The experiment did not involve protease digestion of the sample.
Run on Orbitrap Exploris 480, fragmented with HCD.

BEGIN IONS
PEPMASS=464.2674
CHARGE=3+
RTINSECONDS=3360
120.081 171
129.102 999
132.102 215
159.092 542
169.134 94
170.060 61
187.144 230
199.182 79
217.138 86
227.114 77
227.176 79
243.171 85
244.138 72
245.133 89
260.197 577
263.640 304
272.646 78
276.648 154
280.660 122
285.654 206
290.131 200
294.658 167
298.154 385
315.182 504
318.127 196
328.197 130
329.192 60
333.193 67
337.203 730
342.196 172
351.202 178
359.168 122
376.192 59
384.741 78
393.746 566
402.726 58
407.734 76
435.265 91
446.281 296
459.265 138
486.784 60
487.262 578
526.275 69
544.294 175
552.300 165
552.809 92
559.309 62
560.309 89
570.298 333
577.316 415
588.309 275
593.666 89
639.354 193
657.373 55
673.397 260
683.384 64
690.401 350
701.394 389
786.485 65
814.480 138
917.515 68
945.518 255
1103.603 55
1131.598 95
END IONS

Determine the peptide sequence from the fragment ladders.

The precursor ion at m/z 464.2674 carries charge 3+, so its neutral mass is 1389.780 Da.

y series, read from the C-terminus, starting from water plus a proton (19.018):
y1 132.102: +113.084 = L/I
y2 260.197: +128.095 = K
y3 446.281: +186.084 = W
y4 577.316: +131.035 = M
y5 690.401: +113.085 = L/I
What is left from the last y ion to MH+: 700.39 = unidentified residues

Start at 1.007 (a proton) and follow the b series from the N-terminus:
b2 244.138: +243.131 = possibly D + K, or R + S
b3 359.168: +115.030 = D
b4 487.262: +128.094 = K
b5 588.309: +101.047 = T
b6 701.394: +113.085 = L/I
b7 814.480: +113.086 = L/I
b8 945.518: +131.038 = M
b9 1131.598: +186.080 = W
MH+ less water exceeds the last b ion by 241.18, corresponding to possibly K + L/I

These steps get as far as <gap 243.131>DKTLLMWKL, leaving the gaps open. L is written for L/I.

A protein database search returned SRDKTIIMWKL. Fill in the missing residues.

243.131: SR, 243.133 by calculation
Total: 1389.780 Da calculated, 1389.780 Da from the precursor.

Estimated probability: 0.99
Peak labels: 132.102 [y1 +L]; 260.197 [y2 +K]; 446.281 [y3 +W]; 577.316 [y4 +M]; 690.401 [y5 +I]; 244.138 [b2 +SR]; 359.168 [b3 +D]; 487.262 [b4 +K]; 588.309 [b5 +T]; 294.658 [b5^2+]; 701.394 [b6 +I]; 351.202 [b6^2+]; 814.480 [b7 +I]; 945.518 [b8 +M]; 1131.598 [b9 +W]; 243.171 [y2-NH3]; 559.309 [y4-H2O]; 227.114 [b2-NH3]; 570.298 [b5-H2O]; 285.654 [b5-H2O^2+]; 683.384 [b6-H2O]; 342.196 [b6-H2O^2+]; 459.265 [a4]; 673.397 [a6]; 786.485 [a7]; 1103.603 [a9]; 199.182 [int. II-CO]; 217.138 [int. IM-CO]; 227.176 [int. II]; 245.133 [int. IM]; 290.131 [int. MW-CO]; 315.182 [int. WK]; 318.127 [int. MW]; 544.294 [int. IIMW]; 159.092 [immonium W]